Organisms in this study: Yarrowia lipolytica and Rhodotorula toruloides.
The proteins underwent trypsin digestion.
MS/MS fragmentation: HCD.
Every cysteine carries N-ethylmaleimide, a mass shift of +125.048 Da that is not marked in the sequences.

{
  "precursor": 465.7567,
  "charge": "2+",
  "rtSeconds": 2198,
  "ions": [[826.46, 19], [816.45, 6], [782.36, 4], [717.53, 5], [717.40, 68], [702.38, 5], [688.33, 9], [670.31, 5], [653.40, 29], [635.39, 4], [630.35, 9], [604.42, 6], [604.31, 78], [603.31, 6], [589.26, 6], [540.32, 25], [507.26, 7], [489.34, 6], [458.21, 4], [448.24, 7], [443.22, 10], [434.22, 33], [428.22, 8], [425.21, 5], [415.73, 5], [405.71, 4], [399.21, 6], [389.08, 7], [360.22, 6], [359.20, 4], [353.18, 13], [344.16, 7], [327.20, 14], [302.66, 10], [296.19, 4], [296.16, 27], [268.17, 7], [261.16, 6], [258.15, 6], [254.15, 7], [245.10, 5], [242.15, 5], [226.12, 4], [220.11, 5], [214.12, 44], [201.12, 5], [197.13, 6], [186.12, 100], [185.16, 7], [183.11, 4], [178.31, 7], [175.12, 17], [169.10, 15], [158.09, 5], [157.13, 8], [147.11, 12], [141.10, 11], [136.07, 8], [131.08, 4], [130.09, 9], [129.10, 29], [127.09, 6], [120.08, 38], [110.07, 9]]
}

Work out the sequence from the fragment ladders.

For the precursor at m/z 465.7567 in charge state 2+, the neutral mass is 929.499 Da.

Reading from the C-terminal end, the y series starts at water plus a proton (19.018):
y1 147.11: +128.09 = K
y2 261.16: +114.05 = N
y3 360.22: +99.06 = V
y4 507.26: +147.04 = M(+15.99)
y5 604.31: +97.05 = P
y6 717.40: +113.09 = L/I
y7 816.45: +99.05 = V
What remains between the final y ion and the whole peptide (MH+)? 114.06 = N

b ladder, starting at 1.007 for a proton, read from the N-terminus:
b2 214.12: +213.11 = a gap that could be G + R, or N + V
b3 327.20: +113.08 = L/I

The peptide that matches is NVLPM(ox)VNK, with a calculated mass of 929.500 Da. Telling L from I takes more than these masses.

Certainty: 99%
Interpreted peaks:
m/z 186.12: a2
m/z 604.31: y5
m/z 717.40: y6
m/z 214.12: b2
m/z 129.10: y1-H2O
m/z 653.40: y6-CH4SO
m/z 540.32: y5-CH4SO
m/z 327.20: b3
m/z 147.11: y1
m/z 302.66: y5^2
m/z 130.09: y1-NH3
m/z 507.26: y4
m/z 344.16: int(PM(ox)V)
m/z 816.45: y7
m/z 261.16: y2
m/z 360.22: y3
m/z 245.10: int(PM(ox))
m/z 359.20: y6^2